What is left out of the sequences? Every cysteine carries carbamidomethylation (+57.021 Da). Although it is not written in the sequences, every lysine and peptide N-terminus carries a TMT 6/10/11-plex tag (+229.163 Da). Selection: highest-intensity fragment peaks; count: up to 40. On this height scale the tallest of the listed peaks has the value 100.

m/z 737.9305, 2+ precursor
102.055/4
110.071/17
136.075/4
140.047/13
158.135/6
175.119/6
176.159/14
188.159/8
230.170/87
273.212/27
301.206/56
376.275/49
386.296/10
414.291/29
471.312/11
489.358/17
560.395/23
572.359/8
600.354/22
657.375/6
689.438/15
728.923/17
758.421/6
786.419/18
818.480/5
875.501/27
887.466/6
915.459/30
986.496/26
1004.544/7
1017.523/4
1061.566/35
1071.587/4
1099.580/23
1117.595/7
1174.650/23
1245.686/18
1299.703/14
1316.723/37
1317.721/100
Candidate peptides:
  ALGEGEEALK [confident, 99%]
Molecular formula: C59[13C]8H113N13[15N]2O21
Monoisotopic mass: 1473.8445 Da
Mass error: +1.4 ppm
Share of listed intensity explained: 71%
Cleavages seen: 9 of 9
Neutral mass: 1473.846 Da
Order not shown by the fragments: none
Ions assigned: 102.055 immonium E | 230.170 intact tag | 273.212 a1 | 301.206 b1 | 376.275 y1 | 386.296 a2 | 414.291 b2 | 471.312 b3 | 489.358 y2 | 560.395 y3 | 572.359 a4 | 600.354 b4 | 657.375 b5 | 689.438 y4 | 728.923 prec-H2O++ | 758.421 a6 | 786.419 b6 | 818.480 y5 | 875.501 y6 | 887.466 a7 | 915.459 b7 | 986.496 b8 | 1004.544 y7 | 1061.566 y8 | 1071.587 a9 | 1099.580 b9 | 1174.650 y9

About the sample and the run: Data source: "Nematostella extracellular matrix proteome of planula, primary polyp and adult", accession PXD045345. Organism(s): Nematostella vectensis. The sample: material: decellularized mesoglea (extracellular matrix). Proteins were subjected to digestion with trypsin. Acquisition instrument: Q Exactive.